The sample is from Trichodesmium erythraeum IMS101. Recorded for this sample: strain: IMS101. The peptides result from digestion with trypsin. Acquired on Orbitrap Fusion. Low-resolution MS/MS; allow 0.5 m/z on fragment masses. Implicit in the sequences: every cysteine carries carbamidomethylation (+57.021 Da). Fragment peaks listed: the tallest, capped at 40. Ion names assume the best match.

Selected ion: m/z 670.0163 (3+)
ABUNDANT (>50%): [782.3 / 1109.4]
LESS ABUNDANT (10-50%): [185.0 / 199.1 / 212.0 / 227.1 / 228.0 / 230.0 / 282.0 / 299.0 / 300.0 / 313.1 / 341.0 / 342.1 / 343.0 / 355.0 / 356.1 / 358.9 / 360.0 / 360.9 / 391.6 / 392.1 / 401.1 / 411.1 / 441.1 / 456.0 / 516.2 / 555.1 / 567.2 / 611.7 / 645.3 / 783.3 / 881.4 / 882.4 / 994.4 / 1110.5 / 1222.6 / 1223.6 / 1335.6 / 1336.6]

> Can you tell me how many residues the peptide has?
It has 18 residues.

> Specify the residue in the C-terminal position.
It is arginine (R).

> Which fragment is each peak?
| m/z | ion |
|---|---|
| 401.1 | y3 |
| 516.2 | y4 |
| 645.3 | y5 |
| 782.3 | y6 |
| 391.6 | y6++ |
| 881.4 | y7 |
| 994.4 | y8 |
| 1109.4 | y9 |
| 1222.6 | y10 |
| 611.7 | y10++ |
| 1335.6 | y11 |
| 230.0 | b2 |
| 212.0 | b2-H2O |
| 299.0 | b3-H2O |
| 441.1 | y7++ or b9-H2O++ |
| 555.1 | y9++ or b11-H2O++ |
| 783.3 | y6 isotope |
| 882.4 | y7 isotope |
| 1110.5 | y9 isotope |
| 1223.6 | y10 isotope |
| 1336.6 | y11 isotope |

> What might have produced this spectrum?
DNSEGGILLDIVHEDLIR (almost certain)